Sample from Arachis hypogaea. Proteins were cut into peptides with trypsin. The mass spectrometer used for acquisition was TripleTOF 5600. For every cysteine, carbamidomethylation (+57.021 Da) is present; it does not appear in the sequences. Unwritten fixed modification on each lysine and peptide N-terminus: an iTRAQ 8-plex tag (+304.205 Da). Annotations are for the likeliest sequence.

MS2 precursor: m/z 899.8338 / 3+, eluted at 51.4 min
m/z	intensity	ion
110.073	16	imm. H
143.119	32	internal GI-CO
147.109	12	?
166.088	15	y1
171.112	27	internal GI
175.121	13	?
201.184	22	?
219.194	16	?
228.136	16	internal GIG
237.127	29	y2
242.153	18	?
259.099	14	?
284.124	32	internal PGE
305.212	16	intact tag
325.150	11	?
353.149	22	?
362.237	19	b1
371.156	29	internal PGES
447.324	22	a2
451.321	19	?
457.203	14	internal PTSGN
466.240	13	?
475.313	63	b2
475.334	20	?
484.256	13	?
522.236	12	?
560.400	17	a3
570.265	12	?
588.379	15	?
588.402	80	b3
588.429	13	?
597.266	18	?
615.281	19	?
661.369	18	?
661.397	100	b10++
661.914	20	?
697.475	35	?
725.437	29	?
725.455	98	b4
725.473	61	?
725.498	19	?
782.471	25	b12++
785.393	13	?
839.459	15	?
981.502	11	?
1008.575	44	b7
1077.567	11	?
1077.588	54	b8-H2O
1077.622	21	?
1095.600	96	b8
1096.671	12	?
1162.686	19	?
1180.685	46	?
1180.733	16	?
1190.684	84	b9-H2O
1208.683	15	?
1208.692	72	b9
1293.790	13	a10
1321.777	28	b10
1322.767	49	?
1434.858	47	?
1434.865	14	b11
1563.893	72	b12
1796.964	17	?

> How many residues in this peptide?
Its length is 24 residues.

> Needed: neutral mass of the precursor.
2696.480 Da, which is the difference m/z − 1.00728 multiplied by 3.

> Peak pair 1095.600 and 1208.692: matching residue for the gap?
The residue matching the gap of 113.092 is leucine or isoleucine (L/I), residue mass 113.084.

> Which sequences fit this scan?
GLIHPGESILIEPTSGNTGIGLAF (secure, 99%)